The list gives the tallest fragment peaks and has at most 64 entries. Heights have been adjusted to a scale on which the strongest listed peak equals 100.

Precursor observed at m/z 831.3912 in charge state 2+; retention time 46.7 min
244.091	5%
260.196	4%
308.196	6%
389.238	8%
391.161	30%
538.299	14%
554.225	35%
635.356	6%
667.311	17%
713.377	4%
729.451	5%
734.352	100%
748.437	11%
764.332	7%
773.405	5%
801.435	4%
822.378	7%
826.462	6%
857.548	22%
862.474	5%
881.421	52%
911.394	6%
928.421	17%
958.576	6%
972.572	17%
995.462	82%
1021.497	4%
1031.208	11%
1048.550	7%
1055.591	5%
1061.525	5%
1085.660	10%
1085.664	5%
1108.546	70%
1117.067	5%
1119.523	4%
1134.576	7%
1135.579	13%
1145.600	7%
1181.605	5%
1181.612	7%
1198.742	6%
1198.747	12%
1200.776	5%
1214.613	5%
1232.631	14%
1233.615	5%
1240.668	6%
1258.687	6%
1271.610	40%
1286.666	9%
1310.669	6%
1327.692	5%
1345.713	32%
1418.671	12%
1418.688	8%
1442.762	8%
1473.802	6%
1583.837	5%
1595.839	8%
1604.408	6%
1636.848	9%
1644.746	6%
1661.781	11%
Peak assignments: y7+ 734.352; y8+ +F 881.421; y9+ +N 995.462; y10+ +I 1108.546; y11+ +Y 1271.610; y12+ +F 1418.671; b2+ +NE 244.091; b3+ +F 391.161; b4+ +Y 554.225; b5+ +I 667.311; b7+ +NF 928.421; b6-NH3+ 764.332; b7-NH3+ 911.394; precursor-H2O++ 822.378
Best candidate: NEFYINFPSNTMGK
Posterior probability: 90%
Monoisotopic mass: 1660.7555 Da
Share of listed intensity explained: 55%
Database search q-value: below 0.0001
Protein: T9SS C-terminal target domain-containing protein (D1632_13320, A0A3M7L755)
Taxon: Chryseobacterium nematophagum
Measured neutral mass: 1660.768 Da
Residues the ladder does not order: N1-E2, P8-K14

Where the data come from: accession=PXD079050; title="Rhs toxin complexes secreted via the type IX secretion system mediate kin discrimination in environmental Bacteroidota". Sample organism: Chryseobacterium nematophagum. The sample: material: culture supernatant (secreted proteins); genotype: wild type; time: overnight culture; extract: TCA precipitation. Proteolysis: trypsin. Data were collected on timsTOF HT.